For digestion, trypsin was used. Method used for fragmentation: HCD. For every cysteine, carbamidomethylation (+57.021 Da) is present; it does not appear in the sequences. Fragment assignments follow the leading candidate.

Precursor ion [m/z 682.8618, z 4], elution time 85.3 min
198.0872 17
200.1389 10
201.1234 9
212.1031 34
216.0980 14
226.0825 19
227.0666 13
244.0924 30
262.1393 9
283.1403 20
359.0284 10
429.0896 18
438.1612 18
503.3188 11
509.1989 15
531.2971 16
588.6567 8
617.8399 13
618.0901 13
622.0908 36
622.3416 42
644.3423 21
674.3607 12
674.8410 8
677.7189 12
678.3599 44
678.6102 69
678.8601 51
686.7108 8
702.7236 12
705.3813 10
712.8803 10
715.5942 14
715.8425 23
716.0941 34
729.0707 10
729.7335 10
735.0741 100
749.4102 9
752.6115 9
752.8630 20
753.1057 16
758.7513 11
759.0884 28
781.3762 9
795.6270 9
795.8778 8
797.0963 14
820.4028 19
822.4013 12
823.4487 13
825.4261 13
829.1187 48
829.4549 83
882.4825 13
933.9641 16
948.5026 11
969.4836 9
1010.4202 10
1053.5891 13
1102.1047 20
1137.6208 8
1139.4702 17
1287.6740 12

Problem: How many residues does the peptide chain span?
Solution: It has 24 residues.

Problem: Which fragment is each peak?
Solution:
262.1393 y(2)+ +DK
503.3188 y(4)+ +KL
705.3813 y(6)+ +SD
820.4028 y(7)+ +D
948.5026 y(8)+ +K
531.2971 y(9)++ +L
1287.6740 y(11)+ +PE
644.3423 y(11)++
749.4102 y(13)++ +PL
1053.5891 y(18)++
702.7236 y(18)+++
1102.1047 y(19)++ +P
735.0741 y(19)+++
1137.6208 y(20)++ +A
758.7513 y(20)+++
829.1187 y(22)+++ +PN
622.0908 y(22)++++
244.0924 b(2)+ +QD
226.0825 b(2)-H2O+
227.0666 b(2)-NH3+
438.1612 b(4)-NH3+
509.1989 b(5)-NH3+
825.4261 b(15)-H2O++
216.0980 a(2)+
678.3599 parent-H2O++++
678.6102 parent-NH3++++
212.1031 internal PN
283.1403 internal PNA
622.3416 y(22)++++ isotope
678.8601 parent-NH3++++ isotope
759.0884 y(20)+++ isotope
829.4549 y(22)+++ isotope

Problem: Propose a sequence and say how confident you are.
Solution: {"QDPNAPPQNRIPLPELKDSDKLDK": "99%"}